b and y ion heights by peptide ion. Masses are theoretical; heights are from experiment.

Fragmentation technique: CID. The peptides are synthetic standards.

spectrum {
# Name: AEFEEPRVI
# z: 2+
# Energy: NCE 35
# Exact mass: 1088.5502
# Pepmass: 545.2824
m/e|Int.|annotation
201.087|18|b2
231.170|2|y2
242.666|1|y4^2+
348.155|12|b3
387.271|3|y3
445.243|100|y7^2+
477.198|16|b4
479.735|20|b8^2+
484.324|80|y4
509.764|3|y8^2+
606.241|36|b5
613.367|36|y5
703.293|2|b6
742.409|31|y6
859.394|3|b7
889.478|49|y7
958.463|5|b8
}

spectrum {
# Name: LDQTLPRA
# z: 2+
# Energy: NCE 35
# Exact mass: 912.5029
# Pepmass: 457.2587
m/e|Int.|annotation
229.118|5|b2
246.156|2|y2
343.209|53|y3
357.177|8|b3
400.717|4|y7^2+
412.735|100|b7^2+
557.341|15|y5
571.309|12|b5
668.361|1|b6
685.399|7|y6
800.426|2|y7
}

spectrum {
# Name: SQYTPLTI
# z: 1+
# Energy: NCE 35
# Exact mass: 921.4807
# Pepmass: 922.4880
m/e|Int.|annotation
379.161|2|b3
443.286|100|y4
480.209|11|b4
544.334|17|y5
577.262|2|b5
690.346|30|b6
707.397|15|y6
791.393|63|b7
}

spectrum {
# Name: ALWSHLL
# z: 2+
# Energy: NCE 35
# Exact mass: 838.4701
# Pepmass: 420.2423
m/e|Int.|annotation
132.102|1|y1
185.128|31|b2
328.182|17|y5^2+
354.695|1|b6^2+
371.208|7|b3
382.245|3|y3
384.724|4|y6^2+
458.240|2|b4
469.277|15|y4
595.299|1|b5
655.356|100|y5
708.383|6|b6
}

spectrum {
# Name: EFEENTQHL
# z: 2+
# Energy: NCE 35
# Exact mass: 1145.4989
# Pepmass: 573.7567
m/e|Int.|annotation
269.161|32|y2
277.118|14|b2
371.180|23|y6^2+
397.219|32|y3
406.161|9|b3
435.701|27|y7^2+
498.267|100|y4
508.209|50|b8^2+
509.235|41|y8^2+
535.203|5|b4
612.310|95|y5
649.246|5|b5
741.353|82|y6
870.395|45|y7
1017.464|5|y8
}

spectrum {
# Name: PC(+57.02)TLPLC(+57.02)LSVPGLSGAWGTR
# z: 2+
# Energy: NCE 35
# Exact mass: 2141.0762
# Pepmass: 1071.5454
m/e|Int.|annotation
359.138|3|b3
472.222|6|b4
519.267|2|y4
647.326|3|y6
682.359|2|b6
734.358|9|y7
835.938|3|y16^2+
842.390|2|b7
847.442|2|y8
892.480|1|y17^2+
904.464|4|y9
955.474|5|b8
1001.516|100|y10
1042.506|4|b9
1100.585|8|y11
1141.574|17|b10
1187.617|14|y12
1238.627|1|b11
1300.701|6|y13
1408.733|2|b13
1460.731|6|y14
1573.816|2|y15
1623.823|1|b16
1670.868|30|y16
1783.952|1|y17
1885.000|1|y18
}